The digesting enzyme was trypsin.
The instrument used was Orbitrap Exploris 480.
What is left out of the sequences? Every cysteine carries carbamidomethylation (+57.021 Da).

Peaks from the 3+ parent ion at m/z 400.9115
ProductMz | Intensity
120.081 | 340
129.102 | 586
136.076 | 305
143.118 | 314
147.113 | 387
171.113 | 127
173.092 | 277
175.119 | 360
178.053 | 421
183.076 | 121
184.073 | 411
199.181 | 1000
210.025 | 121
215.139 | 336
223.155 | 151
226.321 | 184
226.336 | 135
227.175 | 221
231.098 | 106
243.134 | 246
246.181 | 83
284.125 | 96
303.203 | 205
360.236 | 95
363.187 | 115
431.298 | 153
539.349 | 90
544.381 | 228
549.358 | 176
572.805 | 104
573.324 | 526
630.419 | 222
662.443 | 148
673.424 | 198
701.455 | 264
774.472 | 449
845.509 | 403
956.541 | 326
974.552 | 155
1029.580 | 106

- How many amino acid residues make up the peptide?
  A total of 11 residues.

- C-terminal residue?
  The residue is lysine (K).

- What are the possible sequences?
  LLEATELKGVK
Assignment confidence: very strong

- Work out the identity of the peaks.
  199.18 (a2); 129.10 (y1-H2O); 774.47 (y7); 845.51 (y8); 147.11 (y1); 956.54 (y9-H2O); 544.38 (y5); 227.18 (b2); 303.20 (y3); 673.42 (y6); 974.55 (y9); 431.30 (y4); 246.18 (y2)